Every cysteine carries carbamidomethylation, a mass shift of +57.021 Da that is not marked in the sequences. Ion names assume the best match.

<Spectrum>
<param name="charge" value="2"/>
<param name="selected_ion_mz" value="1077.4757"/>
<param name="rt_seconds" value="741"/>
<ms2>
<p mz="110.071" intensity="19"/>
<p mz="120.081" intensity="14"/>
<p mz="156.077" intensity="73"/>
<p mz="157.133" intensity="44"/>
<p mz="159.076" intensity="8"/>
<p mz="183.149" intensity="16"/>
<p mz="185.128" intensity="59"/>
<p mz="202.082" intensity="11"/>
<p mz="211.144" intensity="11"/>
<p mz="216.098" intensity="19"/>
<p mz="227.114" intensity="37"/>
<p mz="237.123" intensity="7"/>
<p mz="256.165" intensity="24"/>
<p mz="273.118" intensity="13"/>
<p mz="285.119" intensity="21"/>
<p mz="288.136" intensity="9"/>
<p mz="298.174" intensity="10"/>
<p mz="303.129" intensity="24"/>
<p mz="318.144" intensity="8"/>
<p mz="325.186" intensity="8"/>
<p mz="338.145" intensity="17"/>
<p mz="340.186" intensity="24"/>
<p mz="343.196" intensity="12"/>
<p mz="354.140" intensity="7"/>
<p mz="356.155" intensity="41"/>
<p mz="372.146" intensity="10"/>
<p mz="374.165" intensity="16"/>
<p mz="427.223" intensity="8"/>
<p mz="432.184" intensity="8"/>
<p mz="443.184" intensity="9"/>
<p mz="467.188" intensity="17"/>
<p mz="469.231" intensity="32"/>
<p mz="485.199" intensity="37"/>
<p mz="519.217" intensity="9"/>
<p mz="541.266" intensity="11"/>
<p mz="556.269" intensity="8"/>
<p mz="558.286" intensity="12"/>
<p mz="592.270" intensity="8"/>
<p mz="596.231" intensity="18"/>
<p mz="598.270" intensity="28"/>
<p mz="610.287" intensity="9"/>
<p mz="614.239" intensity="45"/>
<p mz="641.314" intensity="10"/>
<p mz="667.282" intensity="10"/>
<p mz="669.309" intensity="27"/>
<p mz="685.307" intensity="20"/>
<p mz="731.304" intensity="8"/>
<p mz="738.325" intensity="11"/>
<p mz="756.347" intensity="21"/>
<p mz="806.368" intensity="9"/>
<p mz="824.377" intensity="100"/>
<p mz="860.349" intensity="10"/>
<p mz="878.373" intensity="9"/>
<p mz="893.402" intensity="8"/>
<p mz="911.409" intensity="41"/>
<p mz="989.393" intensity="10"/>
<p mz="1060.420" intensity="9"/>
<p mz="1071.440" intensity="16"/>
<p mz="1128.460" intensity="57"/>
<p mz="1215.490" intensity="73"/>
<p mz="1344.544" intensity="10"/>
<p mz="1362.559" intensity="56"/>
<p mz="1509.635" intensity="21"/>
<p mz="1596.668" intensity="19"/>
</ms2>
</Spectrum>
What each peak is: y7 (824.377); y1 (156.077); y11 (1215.490); b2 (185.128); y10 (1128.460); y12 (1362.559); y5 (614.239); a2 (157.133); y3 (356.155); y8 (911.409); y2 (227.114); y4 (485.199); internal PIEE (469.231); internal PIEEE (598.270); internal PIEEEA (669.309); internal SNT (303.129); b3 (256.165); internal PIE (340.186); internal SNT-H2O (285.119); y13 (1509.635); imm(H) (110.071); internal NT (216.098); y14 (1596.668); y5-H2O (596.231); y4-H2O (467.188); y3-H2O (338.145); y9 (1071.440); internal ASNT (374.165); internal PI-CO (183.149); imm(F) (120.081); internal ASN (273.118); b4 (343.196); b6 (558.286); b6-NH3 (541.266); internal PI (211.144); internal SN (202.082); y12-H2O (1344.544); internal SPI (298.174); y7-H2O (806.368); internal AS (159.076); b4-H2O (325.186); y8-H2O (893.402)
Proposed peptides:
#1 ALASNTSFFSGCSPIEEEAH (99%)
Elemental formula: C92H136N24O34S | Precursor mass error: -0.1 ppm | Share of listed intensity explained: 84% | Bonds covered: 16 of 19 | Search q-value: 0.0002 | Neutral mass: 2152.937 Da | Residues whose order the peaks leave open: A1-L2, N5-T6, P14-I15

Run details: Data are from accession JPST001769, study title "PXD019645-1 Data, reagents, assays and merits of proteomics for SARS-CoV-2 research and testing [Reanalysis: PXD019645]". Proteolysis was carried out with trypsin. The spectra were recorded on Orbitrap Fusion Lumos.